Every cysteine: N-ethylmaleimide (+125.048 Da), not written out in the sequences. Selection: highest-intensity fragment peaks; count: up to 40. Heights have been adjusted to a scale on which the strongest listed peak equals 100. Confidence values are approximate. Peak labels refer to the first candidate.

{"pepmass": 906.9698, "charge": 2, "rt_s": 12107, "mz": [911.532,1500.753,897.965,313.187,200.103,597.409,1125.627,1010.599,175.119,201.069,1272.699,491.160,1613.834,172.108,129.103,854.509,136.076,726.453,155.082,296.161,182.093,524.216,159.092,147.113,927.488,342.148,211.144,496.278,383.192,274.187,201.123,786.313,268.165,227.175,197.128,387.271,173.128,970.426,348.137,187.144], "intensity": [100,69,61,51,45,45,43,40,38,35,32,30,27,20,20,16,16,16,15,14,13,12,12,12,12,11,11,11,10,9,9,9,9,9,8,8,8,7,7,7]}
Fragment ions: 175.119 = y1; 274.187 = y2; 387.271 = y3; 597.409 = y5; 726.453 = y6; 854.509 = y7; 911.532 = y8; 1010.599 = y9; 1125.627 = y10; 1272.699 = y11; 1500.753 = y12; 1613.834 = y13; 200.103 = b2; 313.187 = b3; 182.093 = b2-H2O; 296.161 = b3-NH3; 524.216 = b4-NH3; 786.313 = b6-NH3; 172.108 = a2; 897.965 = prec-H2O++; 211.144 = int PL; 227.175 = int LL; 342.148 = int IC; 491.160 = int CFD
Assignment: QAICFDVGQEPLLVR
Probability: 0.99
Modified residues: only the fixed ones; Calculated monoisotopic mass: 1811.9240 Da; Error: +0.6 ppm; Explained intensity: 79%; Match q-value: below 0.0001; Measured neutral mass: 1811.925 Da; Order not fixed by the main ion series: Q1-A2, P11-L12

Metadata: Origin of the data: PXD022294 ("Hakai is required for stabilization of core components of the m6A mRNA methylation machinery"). The sample derives from Drosophila melanogaster. Conditions of this sample: strain: S2R+; material: cells; genotype: control knockdown (lacZ dsRNA). Proteins were proteolysed with trypsin. Recorded with HCD fragmentation (instrument: Q Exactive Plus).